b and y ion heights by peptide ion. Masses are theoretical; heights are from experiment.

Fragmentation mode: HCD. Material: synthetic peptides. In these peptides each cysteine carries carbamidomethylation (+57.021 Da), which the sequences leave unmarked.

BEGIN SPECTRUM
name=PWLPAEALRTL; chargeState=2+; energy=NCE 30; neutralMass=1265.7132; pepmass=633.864
Peak,mz,norm. int.,Annotation
1,132.102,2,y1
2,284.139,73,b2
3,397.223,23,b3
4,435.756,9,y8²⁺
5,492.298,4,y9²⁺
6,573.372,3,y5
7,702.414,2,y6
8,773.452,4,y7
9,870.504,100,y8
10,983.588,24,y9
11,1169.668,3,y10
END SPECTRUM

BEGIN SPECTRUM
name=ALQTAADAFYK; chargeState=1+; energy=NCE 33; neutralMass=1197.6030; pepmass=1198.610
Peak,mz,norm. int.,Annotation
1,147.113,14,y1
2,310.176,51,y2
3,313.187,40,b3
4,414.235,34,b4
5,457.245,47,y3
6,485.272,34,b5
7,528.282,100,y4
8,556.309,25,b6
9,643.309,59,y5
10,671.336,51,b7
11,714.346,61,y6
12,742.373,63,b8
13,785.383,41,y7
14,886.430,39,y8
15,889.441,23,b9
16,1014.489,16,y9
17,1127.573,14,y10
END SPECTRUM

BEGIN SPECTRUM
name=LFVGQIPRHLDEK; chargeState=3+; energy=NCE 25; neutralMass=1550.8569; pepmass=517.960
Peak,mz,norm. int.,Annotation
1,261.160,18,b2
2,276.155,5,y2
3,360.228,1,b3
4,568.315,1,y9²⁺
5,596.825,28,y10²⁺
6,638.862,3,b11²⁺
7,646.359,100,y11²⁺
8,719.894,26,y12²⁺
9,894.479,3,y7
END SPECTRUM

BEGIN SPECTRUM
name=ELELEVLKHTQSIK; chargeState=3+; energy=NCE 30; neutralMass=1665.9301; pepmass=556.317
Peak,mz,norm. int.,Annotation
1,147.113,18,y1
2,243.134,36,b2
3,260.197,4,y2
4,347.229,7,y3
5,357.201,9,y6²⁺
6,372.177,11,b3
7,421.248,15,y7²⁺
8,475.287,5,y4
9,477.790,23,y8²⁺
10,485.261,2,b4
11,527.324,44,y9²⁺
12,576.335,18,y5
13,591.846,78,y10²⁺
14,596.832,1,b10²⁺
15,614.303,2,b5
16,648.388,86,y11²⁺
17,712.909,85,y12²⁺
18,713.394,100,y6
19,769.451,7,y13²⁺
20,841.489,12,y7
21,954.573,8,y8
22,1053.641,3,y9
23,1182.684,2,y10
END SPECTRUM

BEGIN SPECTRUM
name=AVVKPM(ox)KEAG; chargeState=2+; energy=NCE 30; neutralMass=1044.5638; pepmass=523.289
Peak,mz,norm. int.,Annotation
1,147.076,15,y2
2,171.113,86,b2
3,270.181,22,b3
4,276.119,5,y3
5,388.702,22,y7²⁺
6,398.276,6,b4
7,404.214,7,y4
8,438.236,47,y8²⁺
9,450.255,53,b8²⁺
10,485.773,41,b9²⁺
11,487.771,12,y9²⁺
12,642.364,4,b6
13,648.302,100,y6
14,770.459,10,b7
15,776.397,36,y7
16,875.466,51,y8
END SPECTRUM

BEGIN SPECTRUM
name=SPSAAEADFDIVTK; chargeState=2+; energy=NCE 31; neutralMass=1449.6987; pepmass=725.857
Peak,mz,norm. int.,Annotation
1,147.113,42,y1
2,185.092,100,b2
3,248.160,75,y2
4,272.124,61,b3
5,343.161,50,b4
6,347.229,54,y3
7,414.198,47,b5
8,460.313,38,y4
9,543.241,30,b6
10,575.340,16,y5
11,590.298,7,y11²⁺
12,614.278,12,b7
13,633.814,4,y12²⁺
14,682.341,47,y13²⁺
15,722.408,33,y6
16,729.305,11,b8
17,837.435,42,y7
18,908.472,84,y8
19,991.400,23,b10
20,1037.515,94,y9
21,1104.484,8,b11
22,1108.552,97,y10
23,1179.589,46,y11
24,1266.621,63,y12
END SPECTRUM

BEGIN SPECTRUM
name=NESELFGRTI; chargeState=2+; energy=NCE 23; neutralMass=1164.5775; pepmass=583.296
Peak,mz,norm. int.,Annotation
1,132.102,3,y1
2,233.150,11,y2
3,244.093,62,b2
4,331.125,8,b3
5,389.251,4,y3
6,446.272,45,y4
7,460.167,18,b4
8,461.753,3,y8²⁺
9,467.225,4,b8²⁺
10,517.749,9,b9²⁺
11,526.275,4,y9²⁺
12,573.251,16,b5
13,593.341,66,y5
14,706.425,43,y6
15,720.320,8,b6
16,835.467,27,y7
17,922.499,100,y8
18,933.442,10,b8
19,1034.490,5,b9
END SPECTRUM